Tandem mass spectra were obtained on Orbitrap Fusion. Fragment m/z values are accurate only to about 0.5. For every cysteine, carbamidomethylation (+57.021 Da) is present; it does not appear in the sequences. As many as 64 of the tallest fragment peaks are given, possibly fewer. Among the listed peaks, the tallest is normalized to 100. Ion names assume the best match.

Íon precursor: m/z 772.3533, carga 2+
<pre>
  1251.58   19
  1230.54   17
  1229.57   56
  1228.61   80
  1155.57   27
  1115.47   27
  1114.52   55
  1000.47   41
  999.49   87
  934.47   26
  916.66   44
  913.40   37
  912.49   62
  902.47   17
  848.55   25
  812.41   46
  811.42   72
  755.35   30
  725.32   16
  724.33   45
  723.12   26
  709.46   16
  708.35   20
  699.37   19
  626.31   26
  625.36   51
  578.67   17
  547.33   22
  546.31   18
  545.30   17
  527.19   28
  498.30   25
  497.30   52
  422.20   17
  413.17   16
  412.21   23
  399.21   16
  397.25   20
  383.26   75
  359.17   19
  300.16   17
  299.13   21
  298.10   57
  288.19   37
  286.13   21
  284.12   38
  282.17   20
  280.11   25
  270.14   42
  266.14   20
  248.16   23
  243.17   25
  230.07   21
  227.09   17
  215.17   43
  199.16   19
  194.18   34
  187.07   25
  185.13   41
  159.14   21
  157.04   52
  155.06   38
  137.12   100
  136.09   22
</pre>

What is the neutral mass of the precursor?
Take the m/z, subtract 1.00728, multiply what remains by 2, and you get 1542.692 Da.

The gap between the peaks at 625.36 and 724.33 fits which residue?
The distance between the peaks is 98.97, which fits the residue mass of valine (V), 99.07.

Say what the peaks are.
{"y1 +R(+10)": 185.13, "y2 +T": 286.13, "y3 +P": 383.26, "y4 +N": 497.30, "y5 +Q": 625.36, "y6 +V": 724.33, "y7 +S": 811.42, "y8 +T": 912.49, "y9 +S": 999.49, "y10 +D": 1114.52, "y11 +N": 1228.61, "b4": 545.30, "y7-H2O++": 397.25, "b2-H2O": 298.10, "b3-H2O": 412.21, "b4-H2O": 527.19, "a2": 288.19, "imm. W": 159.14, "y5 13C": 626.31, "y6 13C": 725.32, "y7 13C": 812.41, "y8 13C": 913.40, "y9 13C": 1000.47, "y10 13C": 1115.47, "y11 13C": 1229.57}

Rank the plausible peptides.
EWNDSTSVQNPTR(+10)
Probability correct: 0.99

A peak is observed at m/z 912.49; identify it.
That's y8 at m/z 912.49, in other words the last 8 residues (TSVQNPTR), charge 1+.